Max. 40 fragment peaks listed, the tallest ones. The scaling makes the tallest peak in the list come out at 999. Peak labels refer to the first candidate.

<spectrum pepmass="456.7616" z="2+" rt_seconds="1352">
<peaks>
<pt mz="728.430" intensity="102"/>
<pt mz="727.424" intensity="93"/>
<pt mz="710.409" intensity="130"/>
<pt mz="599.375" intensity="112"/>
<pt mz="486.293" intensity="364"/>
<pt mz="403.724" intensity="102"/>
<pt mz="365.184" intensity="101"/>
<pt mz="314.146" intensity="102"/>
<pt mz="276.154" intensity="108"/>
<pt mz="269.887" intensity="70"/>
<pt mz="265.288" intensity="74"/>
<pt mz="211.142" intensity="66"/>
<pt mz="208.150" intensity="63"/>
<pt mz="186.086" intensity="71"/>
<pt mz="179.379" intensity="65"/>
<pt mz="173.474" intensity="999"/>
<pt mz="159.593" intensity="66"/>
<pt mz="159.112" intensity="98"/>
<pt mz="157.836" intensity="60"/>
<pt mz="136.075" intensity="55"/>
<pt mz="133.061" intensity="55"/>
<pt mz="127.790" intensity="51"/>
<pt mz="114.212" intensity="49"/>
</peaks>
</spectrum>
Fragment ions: 486.293 = y4, 710.409 = y6-NH3, 599.375 = y5, 276.154 = y2, 314.146 = b3, 727.424 = y6, 186.086 = b2
First choice: ANQLPIEK
ID confidence: confident, 98%
Also possible: n/a
Chemical formula: C40H69N11O13 | Calculated mass: 911.5076 Da | Share of listed intensity explained: 32% | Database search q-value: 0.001 | Organism: Schizosaccharomyces japonicus | Order taken from the database: A1-N2, P5-I6, E7-K8

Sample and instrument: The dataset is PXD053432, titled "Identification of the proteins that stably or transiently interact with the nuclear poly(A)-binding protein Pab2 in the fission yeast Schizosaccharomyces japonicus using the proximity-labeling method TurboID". The sample originates from Schizosaccharomyces japonicus. Conditions of this sample: material: vegetative cells; genotype: parental strain (untagged); treatment: no bait (parental control); extract: streptavidin enrichment of biotinylated proteins. The digestion used trypsin. Which instrument and fragmentation? Orbitrap Fusion and HCD.